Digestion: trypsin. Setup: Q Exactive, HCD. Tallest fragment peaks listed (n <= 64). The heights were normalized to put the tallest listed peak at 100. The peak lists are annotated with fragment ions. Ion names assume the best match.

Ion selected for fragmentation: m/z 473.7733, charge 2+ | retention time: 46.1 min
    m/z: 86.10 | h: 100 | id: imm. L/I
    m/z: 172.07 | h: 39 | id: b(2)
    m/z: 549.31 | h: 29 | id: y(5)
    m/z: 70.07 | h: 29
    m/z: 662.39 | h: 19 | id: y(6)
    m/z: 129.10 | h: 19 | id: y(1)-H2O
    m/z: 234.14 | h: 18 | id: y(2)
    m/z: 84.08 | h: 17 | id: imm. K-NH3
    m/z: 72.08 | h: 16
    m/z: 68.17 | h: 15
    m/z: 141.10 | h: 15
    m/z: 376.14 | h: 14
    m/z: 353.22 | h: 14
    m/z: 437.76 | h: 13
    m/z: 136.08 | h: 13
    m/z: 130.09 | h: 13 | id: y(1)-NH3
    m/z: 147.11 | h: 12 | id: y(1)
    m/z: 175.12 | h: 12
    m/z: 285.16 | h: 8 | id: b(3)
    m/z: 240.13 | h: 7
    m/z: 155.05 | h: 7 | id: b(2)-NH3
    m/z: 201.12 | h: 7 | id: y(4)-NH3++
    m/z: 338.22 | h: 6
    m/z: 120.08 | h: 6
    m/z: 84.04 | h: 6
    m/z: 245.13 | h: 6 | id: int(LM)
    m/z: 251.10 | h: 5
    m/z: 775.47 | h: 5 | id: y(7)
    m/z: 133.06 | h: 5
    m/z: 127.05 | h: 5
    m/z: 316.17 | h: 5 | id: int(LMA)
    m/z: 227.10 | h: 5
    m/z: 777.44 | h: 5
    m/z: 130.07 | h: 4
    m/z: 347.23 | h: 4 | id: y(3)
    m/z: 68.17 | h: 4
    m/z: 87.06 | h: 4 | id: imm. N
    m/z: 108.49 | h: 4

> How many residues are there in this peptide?
Peptide length = 9 residues.

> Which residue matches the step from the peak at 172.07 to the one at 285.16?
The match is leucine or isoleucine (L/I): gap 113.09, residue mass 113.08.

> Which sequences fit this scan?
GNLLMAISK
Reliability: 99%

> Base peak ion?
The ion imm. L/I accounts for m/z 86.10: the immonium ion of leucine or isoleucine.

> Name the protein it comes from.
Polyadenylation factor subunit 2 (PFS2, P42841), residues 274 to 282.

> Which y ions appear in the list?
y1, y2, y3, y5, y6 and y7.